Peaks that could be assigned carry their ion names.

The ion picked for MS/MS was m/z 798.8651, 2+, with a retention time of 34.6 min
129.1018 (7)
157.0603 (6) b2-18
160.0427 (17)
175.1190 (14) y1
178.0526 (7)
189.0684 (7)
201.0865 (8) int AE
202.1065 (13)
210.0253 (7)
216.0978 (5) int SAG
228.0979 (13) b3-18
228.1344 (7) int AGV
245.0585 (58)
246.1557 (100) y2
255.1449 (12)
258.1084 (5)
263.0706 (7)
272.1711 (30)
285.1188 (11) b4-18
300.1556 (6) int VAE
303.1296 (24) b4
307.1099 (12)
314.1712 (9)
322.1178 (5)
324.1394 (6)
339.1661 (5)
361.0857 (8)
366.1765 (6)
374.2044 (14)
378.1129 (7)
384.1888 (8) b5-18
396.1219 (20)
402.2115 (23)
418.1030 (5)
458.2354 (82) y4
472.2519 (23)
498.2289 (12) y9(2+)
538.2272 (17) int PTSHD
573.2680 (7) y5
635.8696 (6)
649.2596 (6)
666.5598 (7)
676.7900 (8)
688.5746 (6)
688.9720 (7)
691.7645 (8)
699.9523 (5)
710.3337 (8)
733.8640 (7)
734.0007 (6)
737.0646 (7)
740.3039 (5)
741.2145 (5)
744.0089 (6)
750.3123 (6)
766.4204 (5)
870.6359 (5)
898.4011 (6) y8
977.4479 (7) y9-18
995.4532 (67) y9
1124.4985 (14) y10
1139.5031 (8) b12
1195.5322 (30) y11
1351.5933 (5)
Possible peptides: {"SSAGVAEPTSHDPDAR": "99%"}
Theoretical neutral mass: 1595.7176 Da; Share of listed intensity explained: 51%; Bond coverage: 9 of 15; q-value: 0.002

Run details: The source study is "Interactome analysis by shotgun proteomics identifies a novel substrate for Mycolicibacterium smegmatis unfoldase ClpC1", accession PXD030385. Species: Mycolicibacterium smegmatis MC2 155. Digest: trypsin. Instrument: Q Exactive.